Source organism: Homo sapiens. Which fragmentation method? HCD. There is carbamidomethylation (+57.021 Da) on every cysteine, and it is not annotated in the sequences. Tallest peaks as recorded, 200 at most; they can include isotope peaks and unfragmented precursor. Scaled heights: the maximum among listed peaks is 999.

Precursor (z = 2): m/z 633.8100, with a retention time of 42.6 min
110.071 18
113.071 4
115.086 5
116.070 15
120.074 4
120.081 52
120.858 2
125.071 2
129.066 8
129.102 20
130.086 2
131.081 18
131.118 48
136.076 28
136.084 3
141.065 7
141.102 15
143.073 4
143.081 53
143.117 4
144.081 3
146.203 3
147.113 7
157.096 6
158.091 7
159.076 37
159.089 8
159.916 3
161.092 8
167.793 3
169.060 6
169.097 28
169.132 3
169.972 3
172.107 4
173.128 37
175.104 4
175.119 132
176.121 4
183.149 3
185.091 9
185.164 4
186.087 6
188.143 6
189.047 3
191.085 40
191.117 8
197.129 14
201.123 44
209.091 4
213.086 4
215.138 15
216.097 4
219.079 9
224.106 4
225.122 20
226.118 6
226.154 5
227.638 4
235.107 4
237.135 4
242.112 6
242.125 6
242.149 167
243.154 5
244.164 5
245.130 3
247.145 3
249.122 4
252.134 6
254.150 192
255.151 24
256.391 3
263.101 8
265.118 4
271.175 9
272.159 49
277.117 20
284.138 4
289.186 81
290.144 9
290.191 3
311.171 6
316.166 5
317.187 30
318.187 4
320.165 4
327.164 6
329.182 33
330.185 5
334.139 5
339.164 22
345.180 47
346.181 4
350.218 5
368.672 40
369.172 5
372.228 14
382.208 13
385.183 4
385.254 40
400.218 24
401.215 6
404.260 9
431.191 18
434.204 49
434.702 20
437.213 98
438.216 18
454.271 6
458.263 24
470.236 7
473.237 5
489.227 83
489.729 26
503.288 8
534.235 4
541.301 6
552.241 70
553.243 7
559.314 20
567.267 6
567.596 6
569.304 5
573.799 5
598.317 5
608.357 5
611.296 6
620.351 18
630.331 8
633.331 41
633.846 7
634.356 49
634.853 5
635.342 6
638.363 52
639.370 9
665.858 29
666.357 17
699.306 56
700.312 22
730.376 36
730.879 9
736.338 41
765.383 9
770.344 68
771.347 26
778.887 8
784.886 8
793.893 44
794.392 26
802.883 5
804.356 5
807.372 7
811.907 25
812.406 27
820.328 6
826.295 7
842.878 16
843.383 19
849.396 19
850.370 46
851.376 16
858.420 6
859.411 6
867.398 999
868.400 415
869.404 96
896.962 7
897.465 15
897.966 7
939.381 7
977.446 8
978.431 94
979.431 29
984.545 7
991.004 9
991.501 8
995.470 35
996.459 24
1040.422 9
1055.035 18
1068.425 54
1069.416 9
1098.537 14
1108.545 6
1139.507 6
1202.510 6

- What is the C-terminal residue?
  That is arginine (R).

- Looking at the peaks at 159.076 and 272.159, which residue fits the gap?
  Difference 113.083, in line with leucine or isoleucine (L/I) (residue mass 113.084).

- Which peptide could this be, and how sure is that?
  ASLQPAFDFDR - 99%

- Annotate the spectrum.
  120.081 Imm-F, 131.081 a2, 141.065 b2-H2O, 141.102 PA-CO internal, 158.091 y1-NH3, 159.076 b2, 169.097 PA internal, 173.128 SL-CO internal, 175.119 y1, 176.121 y1+i, 201.123 SL internal, 226.118 QP internal, 235.107 FD-CO internal, 242.149 LQ internal, 243.154 LQ internal+i, 244.164 a3, 254.150 b3-H2O, 255.151 b3-H2O+i, 263.101 FD internal, 272.159 b3, 290.144 y2, 311.171 SLQ-H2O internal, 316.166 PAF internal, 329.182 SLQ internal, 330.185 SLQ internal+i, 334.139 AFD internal, 382.208 b4-H2O, 400.218 b4, 431.191 PAFD internal, 434.204 y7²⁺, 434.702 y7²⁺+i, 437.213 y3, 438.216 y3+i, 489.227 y8-H2O²⁺, 489.729 y8-H2O²⁺+i, 534.235 y4-H2O, 552.241 y4, 553.243 y4+i, 699.306 y5, 700.312 y5+i, 770.344 y6, 771.347 y6+i, 849.396 y7-H2O, 850.370 y7-NH3, 851.376 y7-NH3+i, 867.398 y7, 868.400 y7+i, 869.404 y7+2i, 977.446 y8-H2O, 978.431 y8-NH3, 979.431 y8-NH3+i, 1108.545 y9

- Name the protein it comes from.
  Zinc finger C3HC-type protein 1 (ZC3HC1, Q86WB0), residues 126 to 136.